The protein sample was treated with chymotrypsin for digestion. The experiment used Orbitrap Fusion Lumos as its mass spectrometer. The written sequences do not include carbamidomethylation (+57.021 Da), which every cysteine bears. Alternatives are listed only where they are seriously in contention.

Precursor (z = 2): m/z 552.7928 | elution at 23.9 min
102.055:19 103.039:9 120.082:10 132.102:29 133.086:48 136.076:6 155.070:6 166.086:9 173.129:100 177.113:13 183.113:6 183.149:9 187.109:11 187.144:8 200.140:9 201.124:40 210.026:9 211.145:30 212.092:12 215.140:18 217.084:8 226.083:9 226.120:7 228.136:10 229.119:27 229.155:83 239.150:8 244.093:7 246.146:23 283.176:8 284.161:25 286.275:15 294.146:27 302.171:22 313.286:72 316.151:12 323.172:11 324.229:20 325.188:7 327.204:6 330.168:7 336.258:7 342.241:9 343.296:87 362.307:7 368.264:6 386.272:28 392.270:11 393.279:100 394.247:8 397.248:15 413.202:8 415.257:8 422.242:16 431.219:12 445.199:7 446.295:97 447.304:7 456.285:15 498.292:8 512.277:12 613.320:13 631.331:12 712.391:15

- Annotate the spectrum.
  132.102 (y1 +L), 246.146 (y2 +N), 201.124 (b2 +SL), 302.171 (b3 +T), 415.257 (b4 +L), 631.331 (b6 +TD), 228.136 (y2-H2O), 229.119 (y2-NH3), 183.113 (b2-H2O), 284.161 (b3-H2O), 397.248 (b4-H2O), 498.292 (b5-H2O), 613.320 (b6-H2O), 712.391 (b7-H2O), 173.129 (a2), 316.151 (int TDV), 330.168 (int LTD), 102.055 (Imm-E)

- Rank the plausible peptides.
  SLTLTDVENL (confidence 99%)

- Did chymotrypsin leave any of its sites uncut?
  2 in total, after L2 and L4.